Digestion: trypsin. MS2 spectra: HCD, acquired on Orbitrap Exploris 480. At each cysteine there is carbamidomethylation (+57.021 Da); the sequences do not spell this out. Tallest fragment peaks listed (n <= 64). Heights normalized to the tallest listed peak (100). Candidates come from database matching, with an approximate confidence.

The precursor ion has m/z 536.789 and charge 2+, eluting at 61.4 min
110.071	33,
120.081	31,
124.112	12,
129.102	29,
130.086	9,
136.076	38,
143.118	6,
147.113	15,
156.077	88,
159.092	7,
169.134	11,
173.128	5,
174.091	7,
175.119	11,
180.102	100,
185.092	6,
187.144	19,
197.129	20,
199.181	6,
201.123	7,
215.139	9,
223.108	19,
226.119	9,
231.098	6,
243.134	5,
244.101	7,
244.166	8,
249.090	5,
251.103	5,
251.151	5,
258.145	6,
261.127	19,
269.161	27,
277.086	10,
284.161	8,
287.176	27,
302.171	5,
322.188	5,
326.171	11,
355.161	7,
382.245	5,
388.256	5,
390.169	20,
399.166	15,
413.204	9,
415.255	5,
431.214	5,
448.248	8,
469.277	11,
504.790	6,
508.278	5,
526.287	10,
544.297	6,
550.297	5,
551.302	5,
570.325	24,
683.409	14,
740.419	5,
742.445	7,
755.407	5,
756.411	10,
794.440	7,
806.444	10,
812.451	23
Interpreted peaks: 156.077 (y1); 269.161 (y2); 382.245 (y3); 469.277 (y4); 570.325 (y5); 683.409 (y6); 812.451 (y7); 261.127 (b2); 390.169 (b3); 251.151 (y2-H2O); 794.440 (y7-H2O); 197.129 (b2-CH4SO); 326.171 (b3-CH4SO); 740.419 (b7-CH4SO); 504.790 (precursor-CH4SO++); 284.161 (ITS-H2O internal); 302.171 (ITS internal); 415.255 (ITSL internal); 431.214 (EITS internal); 110.071 (Imm-H)
Peptide: LM(ox)EITSLLH
Assignment confidence: confident
Alternative assignments: n/a
Modified residues: oxidation on M2
Formula: C47H81N11O15S
Calculated monoisotopic mass: 1071.5634 Da
Intensity explained: 38%
Bond coverage: 7 of 8
Peptide ends: one end was not made by the enzyme